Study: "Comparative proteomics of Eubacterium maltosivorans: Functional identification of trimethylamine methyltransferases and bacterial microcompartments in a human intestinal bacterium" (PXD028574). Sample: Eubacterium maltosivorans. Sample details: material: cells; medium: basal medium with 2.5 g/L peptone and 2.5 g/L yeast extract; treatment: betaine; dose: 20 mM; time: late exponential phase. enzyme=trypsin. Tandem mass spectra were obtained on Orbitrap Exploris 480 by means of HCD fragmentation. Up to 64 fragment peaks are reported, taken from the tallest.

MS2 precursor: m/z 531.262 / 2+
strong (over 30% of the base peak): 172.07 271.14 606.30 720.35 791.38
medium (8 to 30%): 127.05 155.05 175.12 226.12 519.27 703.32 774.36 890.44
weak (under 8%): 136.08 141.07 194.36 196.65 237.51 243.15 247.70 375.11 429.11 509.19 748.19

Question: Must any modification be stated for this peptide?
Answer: No, nothing to report.

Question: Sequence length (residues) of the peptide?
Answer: Length: 10 residues.

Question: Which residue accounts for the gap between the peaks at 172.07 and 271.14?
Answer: Measured gap 99.07 versus residue mass 99.07: a match to valine (V).

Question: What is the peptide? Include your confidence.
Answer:
- GNVANSMNVR: 0.99

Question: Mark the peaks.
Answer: y7 at 791.38 | y6 at 720.35 | b2 at 172.07 | y5 at 606.30 | b3 at 271.14 | y4 at 519.27 | y1 at 175.12 | y6-NH3 at 703.32 | b2-NH3 at 155.05 | y7-NH3 at 774.36 | a3 at 243.15

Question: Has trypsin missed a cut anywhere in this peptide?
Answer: Zero missed sites.

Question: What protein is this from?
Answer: Trimethylamine methyltransferase (CPZ25_013745, A0A4P9C9T2), residues 168 to 177; the same sequence is also encoded elsewhere (other genes: 1).

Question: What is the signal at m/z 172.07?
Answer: m/z 172.07 is due to b2, that is, the first 2 residues (GN), charge 1+.